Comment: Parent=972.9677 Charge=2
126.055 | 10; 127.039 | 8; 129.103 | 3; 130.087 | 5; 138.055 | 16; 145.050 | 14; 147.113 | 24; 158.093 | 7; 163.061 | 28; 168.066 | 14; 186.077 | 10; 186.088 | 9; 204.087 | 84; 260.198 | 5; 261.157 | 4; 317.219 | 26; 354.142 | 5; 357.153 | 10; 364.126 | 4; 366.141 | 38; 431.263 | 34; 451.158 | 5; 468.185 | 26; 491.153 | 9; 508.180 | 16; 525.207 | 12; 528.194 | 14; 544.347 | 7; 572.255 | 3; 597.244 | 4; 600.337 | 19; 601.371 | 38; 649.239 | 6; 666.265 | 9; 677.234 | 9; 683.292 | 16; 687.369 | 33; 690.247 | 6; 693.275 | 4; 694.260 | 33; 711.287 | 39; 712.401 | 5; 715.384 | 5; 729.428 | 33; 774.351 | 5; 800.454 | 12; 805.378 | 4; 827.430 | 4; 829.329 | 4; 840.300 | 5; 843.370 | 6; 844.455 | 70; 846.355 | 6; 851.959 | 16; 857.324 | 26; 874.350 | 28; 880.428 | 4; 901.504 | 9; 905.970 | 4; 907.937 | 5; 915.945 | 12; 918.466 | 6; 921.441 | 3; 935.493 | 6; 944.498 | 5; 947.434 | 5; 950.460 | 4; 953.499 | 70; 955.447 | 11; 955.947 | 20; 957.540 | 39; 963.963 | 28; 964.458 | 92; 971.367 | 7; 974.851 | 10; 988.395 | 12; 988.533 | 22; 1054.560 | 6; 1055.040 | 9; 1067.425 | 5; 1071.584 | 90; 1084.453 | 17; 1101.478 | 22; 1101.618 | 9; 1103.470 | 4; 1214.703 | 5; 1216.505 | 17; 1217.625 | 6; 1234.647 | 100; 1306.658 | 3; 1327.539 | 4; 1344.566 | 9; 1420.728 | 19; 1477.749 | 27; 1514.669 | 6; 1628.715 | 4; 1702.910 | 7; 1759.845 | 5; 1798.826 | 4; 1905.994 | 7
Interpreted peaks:
m/z 147.113: y1
m/z 260.198: y2
m/z 317.219: y3
m/z 431.263: y4
m/z 544.347: y5
m/z 601.371: y6
m/z 729.428: y7
m/z 844.455: y8
m/z 957.540: y9
m/z 1071.584: y10
m/z 1234.647: y11
m/z 1420.728: y12
m/z 1477.749: y13
m/z 1759.845: y16
m/z 880.428: y16 2+
m/z 915.945: y17 2+
m/z 186.088: b2
m/z 468.185: b5
m/z 525.207: b6
m/z 711.287: b7
m/z 874.350: b8
m/z 988.395: b9
m/z 1101.478: b10
m/z 1216.505: b11
m/z 1344.566: b12
m/z 1514.669: b14
m/z 1628.715: b15
m/z 1798.826: b17
m/z 129.103: y1-H2O
m/z 130.087: y1-NH3
m/z 712.401: y7-NH3
m/z 827.430: y8-NH3
m/z 1054.560: y10-NH3
m/z 1217.625: y11-NH3
m/z 451.158: b5-NH3
m/z 508.180: b6-NH3
m/z 693.275: b7-H2O
m/z 694.260: b7-NH3
m/z 857.324: b8-NH3
m/z 971.367: b9-NH3
m/z 1084.453: b10-NH3
m/z 1327.539: b12-NH3
m/z 158.093: a2
m/z 683.292: a7
m/z 846.355: a8
m/z 963.963: parent-H2O 2+
m/z 964.458: parent-NH3 2+
m/z 354.142: int. AD(-h2o)GQ
Possible peptides:
- NAD(-h2o)GQGWYNLDQGLNGIK | good
Mods: dehydration on D3; Molecular formula: C85H125N25O28; Error: +4.2 ppm; Matched intensity: 61%; Cleavages seen: 15 of 17

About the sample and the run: The digesting enzyme was trypsin. Spectra were acquired by HCD fragmentation; the instrument was Orbitrap Fusion Lumos.